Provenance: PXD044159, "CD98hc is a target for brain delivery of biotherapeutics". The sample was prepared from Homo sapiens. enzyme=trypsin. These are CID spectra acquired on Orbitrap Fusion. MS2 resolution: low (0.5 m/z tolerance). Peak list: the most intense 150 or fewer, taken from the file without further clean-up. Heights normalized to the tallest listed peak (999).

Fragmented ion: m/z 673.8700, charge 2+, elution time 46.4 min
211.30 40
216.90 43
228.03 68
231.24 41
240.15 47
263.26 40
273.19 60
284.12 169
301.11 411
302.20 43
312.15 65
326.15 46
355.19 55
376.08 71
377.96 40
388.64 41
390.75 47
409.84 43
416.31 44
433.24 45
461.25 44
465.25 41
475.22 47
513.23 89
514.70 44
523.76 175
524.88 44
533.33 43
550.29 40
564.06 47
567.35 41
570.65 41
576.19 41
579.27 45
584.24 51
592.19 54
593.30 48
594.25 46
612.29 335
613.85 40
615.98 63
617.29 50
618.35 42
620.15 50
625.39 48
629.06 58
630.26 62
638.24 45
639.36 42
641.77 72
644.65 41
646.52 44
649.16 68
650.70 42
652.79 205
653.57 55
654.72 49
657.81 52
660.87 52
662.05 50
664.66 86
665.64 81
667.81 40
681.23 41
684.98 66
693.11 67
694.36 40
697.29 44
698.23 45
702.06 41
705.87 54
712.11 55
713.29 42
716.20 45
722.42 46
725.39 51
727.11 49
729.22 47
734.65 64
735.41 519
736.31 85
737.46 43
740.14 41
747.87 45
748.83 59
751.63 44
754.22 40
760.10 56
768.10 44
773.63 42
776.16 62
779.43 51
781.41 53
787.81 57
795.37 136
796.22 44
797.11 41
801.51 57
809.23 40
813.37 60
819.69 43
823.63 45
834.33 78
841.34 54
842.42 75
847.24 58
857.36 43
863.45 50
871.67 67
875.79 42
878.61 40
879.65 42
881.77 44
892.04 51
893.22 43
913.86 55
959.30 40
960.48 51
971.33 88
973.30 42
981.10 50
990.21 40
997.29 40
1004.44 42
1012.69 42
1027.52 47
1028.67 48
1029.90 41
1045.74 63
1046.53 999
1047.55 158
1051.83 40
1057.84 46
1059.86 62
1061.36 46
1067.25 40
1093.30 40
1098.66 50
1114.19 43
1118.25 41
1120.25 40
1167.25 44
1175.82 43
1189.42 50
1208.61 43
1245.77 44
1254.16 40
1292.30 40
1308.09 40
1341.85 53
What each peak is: 284.12 [b2-NH3]; 301.11 [b2]; 513.23 [b4]; 523.76 [y7++]; 612.29 [b5]; 664.66 [precursor-H2O++]; 735.41 [y4]; 736.31 [y4 13C]; 971.33 [b8]; 1046.53 [y7]; 1047.55 [y7 13C]
Suggested sequence: YHPDVPYVK(+229.16) (prob. 0.99)
Formula: C62[13C]4H96N13[15N]O16; Mass error: +1.6 ppm; Cleavages seen: 4 of 8; Organism: Homo sapiens